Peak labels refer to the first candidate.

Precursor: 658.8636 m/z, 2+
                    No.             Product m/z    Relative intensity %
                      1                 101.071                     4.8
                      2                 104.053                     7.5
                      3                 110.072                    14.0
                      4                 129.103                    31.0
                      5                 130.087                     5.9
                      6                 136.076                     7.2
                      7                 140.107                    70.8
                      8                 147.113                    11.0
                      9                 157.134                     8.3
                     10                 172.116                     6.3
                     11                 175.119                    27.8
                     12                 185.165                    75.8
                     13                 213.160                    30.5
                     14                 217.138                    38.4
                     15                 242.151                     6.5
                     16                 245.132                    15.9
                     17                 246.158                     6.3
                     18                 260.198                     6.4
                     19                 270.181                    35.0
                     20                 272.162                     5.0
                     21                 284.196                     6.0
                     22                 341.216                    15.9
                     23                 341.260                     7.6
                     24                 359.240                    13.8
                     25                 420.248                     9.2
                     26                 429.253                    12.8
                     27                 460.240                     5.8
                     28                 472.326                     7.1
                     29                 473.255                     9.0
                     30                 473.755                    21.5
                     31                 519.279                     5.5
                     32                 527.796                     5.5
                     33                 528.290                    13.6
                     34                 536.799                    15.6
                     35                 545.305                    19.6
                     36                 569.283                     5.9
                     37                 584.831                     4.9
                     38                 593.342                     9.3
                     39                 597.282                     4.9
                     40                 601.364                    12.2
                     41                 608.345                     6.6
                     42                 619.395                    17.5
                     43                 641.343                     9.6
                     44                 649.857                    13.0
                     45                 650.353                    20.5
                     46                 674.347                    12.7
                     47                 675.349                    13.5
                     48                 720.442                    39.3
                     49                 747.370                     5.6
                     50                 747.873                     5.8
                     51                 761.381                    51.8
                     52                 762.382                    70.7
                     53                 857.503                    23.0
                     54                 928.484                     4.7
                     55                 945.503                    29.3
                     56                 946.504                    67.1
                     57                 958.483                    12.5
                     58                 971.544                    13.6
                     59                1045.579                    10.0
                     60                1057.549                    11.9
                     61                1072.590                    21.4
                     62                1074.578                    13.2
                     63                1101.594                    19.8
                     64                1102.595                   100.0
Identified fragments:
imm(M): 104.053
imm(H): 110.072
y1: 175.119
a2: 217.138
b2: 245.132
y2: 359.240
y6-H2O^2: 420.248
y6^2: 429.253
y3: 472.326
y8-H2O^2: 527.796
y8-NH3^2: 528.290
y8^2: 536.799
a5: 569.283
y9-NH3^2: 584.831
y9^2: 593.342
b5: 597.282
y4: 619.395
prec-H2O^2: 649.857
prec-NH3^2: 650.353
y5: 720.442
y6: 857.503
b8: 958.483
y7: 971.544
y8: 1072.590
First choice: MLTNHTFIK(prop)R
Certainty: 0.90
Modified residues: propionylation on K9
Chemical formula: C59H97N17O15S
Monoisotopic mass: 1315.7071 Da
Error: +4.2 ppm
Bonds covered: 9 of 9
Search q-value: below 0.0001
Taxon: Homo sapiens
Measured neutral mass: 1315.713 Da

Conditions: Species: Homo sapiens. Sample details: strain: U2OS; material: cells (histone gel bands from total extract). Protein digestion was performed with trypsin. Mass spectrometer: Q Exactive HF. Fragmentation method: HCD.